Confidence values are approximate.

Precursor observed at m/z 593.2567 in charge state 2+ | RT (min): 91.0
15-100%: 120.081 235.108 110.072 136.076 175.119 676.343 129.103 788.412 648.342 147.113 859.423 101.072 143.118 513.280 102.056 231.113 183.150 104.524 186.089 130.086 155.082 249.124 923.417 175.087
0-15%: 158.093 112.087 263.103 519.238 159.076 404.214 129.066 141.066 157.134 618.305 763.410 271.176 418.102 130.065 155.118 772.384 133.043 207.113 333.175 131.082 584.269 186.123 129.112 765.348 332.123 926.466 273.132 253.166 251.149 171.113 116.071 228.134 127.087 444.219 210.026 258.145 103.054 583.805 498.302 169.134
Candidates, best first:
1. DFSAM[Oxidation]VDAGEK, probability 99%
Mass error: -2.6 ppm | Explained intensity: 34% | Protein match: ABC transporter, ATP-binding protein YbiT (L490_2851, A0ABR4RD17) | Order taken from the database: D1-F2, S3-A4, G9-E10
Assigned peaks: y1 at 147.11, y3 at 333.18, y4 at 404.21, y5 at 519.24, y6 at 618.31, y7 at 765.35, y9 at 923.42, b2 at 263.10, y1-H2O at 129.10, y1-NH3 at 130.09, y2-H2O at 258.15, y8-CH4SO at 772.38, b3-H2O at 332.12, a2 at 235.11, imm(E) at 102.06, imm(F) at 120.08

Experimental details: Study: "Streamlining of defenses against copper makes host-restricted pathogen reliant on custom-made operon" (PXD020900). Sampled organism(s): Bordetella bronchiseptica. Conditions of this sample: material: cells; medium: Stainer-Scholte medium. Protease for the digest: trypsin. For these measurements the instrument was Q Exactive.